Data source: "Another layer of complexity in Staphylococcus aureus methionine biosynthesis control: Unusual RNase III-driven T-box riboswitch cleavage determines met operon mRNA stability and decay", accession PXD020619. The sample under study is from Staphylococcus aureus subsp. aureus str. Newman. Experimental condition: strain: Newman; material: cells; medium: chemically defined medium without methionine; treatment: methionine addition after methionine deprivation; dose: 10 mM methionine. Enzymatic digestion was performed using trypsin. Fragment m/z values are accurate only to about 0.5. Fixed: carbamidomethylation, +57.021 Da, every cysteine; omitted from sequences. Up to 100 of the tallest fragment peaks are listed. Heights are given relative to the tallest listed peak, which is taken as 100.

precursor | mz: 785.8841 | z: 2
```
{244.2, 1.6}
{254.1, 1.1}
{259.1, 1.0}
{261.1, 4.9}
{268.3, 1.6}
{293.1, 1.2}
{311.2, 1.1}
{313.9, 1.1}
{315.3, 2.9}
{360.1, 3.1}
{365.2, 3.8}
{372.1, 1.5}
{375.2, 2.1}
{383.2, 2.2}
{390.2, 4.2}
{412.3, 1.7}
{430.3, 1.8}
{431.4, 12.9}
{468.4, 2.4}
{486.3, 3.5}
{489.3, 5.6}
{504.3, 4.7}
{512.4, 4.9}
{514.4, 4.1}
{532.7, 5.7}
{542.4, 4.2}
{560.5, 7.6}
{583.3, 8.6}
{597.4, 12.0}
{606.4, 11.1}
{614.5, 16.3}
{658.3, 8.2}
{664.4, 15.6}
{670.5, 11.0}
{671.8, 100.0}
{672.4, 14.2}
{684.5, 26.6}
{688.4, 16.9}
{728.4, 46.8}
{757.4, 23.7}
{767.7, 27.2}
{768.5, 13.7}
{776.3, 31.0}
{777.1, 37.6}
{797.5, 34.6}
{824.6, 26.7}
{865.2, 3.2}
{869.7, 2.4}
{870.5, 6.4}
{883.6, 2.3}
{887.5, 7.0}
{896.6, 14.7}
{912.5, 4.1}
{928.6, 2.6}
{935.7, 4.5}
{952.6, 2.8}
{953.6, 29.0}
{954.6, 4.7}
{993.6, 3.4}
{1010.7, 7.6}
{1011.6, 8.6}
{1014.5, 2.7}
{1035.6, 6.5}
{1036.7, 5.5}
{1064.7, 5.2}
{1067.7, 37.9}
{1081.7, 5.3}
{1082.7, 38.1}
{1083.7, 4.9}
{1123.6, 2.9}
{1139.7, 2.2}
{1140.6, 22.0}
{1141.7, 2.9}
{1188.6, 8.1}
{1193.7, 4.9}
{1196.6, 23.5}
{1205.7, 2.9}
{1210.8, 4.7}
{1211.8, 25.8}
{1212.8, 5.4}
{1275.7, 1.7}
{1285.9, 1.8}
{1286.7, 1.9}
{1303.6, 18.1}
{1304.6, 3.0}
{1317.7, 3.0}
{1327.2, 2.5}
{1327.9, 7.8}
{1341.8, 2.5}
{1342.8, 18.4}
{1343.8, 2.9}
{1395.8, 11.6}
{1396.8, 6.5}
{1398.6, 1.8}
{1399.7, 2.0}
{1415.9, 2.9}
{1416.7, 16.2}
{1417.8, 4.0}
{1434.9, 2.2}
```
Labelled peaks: y2 at 268.3, b3 at 360.1, y3 at 431.4, b4 at 489.3, y4 at 560.5, y9-H2O++ at 597.4, y9++ at 606.4, y5-H2O at 670.5, y10++ at 671.8, y5 at 688.4, y11++ at 728.4, prec-H2O++ at 777.1, y6 at 824.6, y7 at 953.6, y7 iso1 at 954.6, b8-H2O at 993.6, b8 at 1011.6, y8-H2O at 1064.7, y8 at 1082.7, y8 iso1 at 1083.7, b9-NH3 at 1123.6, b9 at 1140.6, b9 iso1 at 1141.7, y9-H2O at 1193.7, y9 at 1211.8, y9 iso1 at 1212.8, b10 at 1303.6, b10 iso1 at 1304.6, y10 at 1342.8, y10 iso1 at 1343.8, b11-NH3 at 1399.7, b11 at 1416.7, b11 iso1 at 1417.8
Potential peptides:
  DIMEEEK(+8.01)QEYLK(+8.01) (99%)
Formula: C55[13C]12H107N11[15N]4O25S
Monoisotopic mass: 1569.7567 Da
Precursor error: -2.0 ppm
Bond coverage: 11 of 11
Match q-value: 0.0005
From protein: Dephospho-CoA kinase (coaE, P63830)
Protein positions: 94-105
Order not fixed by the main ion series: none